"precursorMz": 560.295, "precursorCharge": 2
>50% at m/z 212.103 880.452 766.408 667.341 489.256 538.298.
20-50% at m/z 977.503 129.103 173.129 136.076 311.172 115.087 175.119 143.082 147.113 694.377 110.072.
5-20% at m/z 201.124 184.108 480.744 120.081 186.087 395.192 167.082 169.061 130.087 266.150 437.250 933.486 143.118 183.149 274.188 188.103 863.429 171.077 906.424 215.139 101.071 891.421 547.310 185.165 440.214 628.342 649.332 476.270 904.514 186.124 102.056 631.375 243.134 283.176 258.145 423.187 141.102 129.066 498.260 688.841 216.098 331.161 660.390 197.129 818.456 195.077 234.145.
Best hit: AAPNVETYVR
Estimated confidence: high, 99%
Modified residues: none; Theoretical neutral mass: 1118.5720 Da; Share of listed intensity explained: 60%; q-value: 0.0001; Protein match: Aminopeptidase W07G4.4 (LOC116302420, A0A6P8IMG4); Protein positions: 190-199; Residues whose order the peaks leave open: none
Fragment matches: 175.119 [y1]; 274.188 [y2]; 437.250 [y3]; 538.298 [y4]; 667.341 [y5]; 766.408 [y6]; 880.452 [y7]; 977.503 [y8]; 489.256 [y8++]; 143.082 [b2]; 649.332 [y5-H2O]; 863.429 [y7-NH3]; 480.744 [y8-NH3++]; 115.087 [a2]; 184.108 [internal-PN-CO]; 212.103 [internal-PN]; 311.172 [internal-PNV]; 440.214 [internal-PNVE]; 102.056 [immonium E]; 136.076 [immonium Y]

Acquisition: Taxonomy: Actinia fragacea. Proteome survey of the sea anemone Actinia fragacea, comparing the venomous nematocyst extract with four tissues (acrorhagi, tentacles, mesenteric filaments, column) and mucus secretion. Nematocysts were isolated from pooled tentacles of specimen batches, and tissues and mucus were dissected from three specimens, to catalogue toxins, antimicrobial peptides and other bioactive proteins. Recorded for this sample: extract: SDT buffer protein extract, trypsin digest. For digestion, trypsin was used. Spectra were recorded on Q Exactive HF using HCD fragmentation.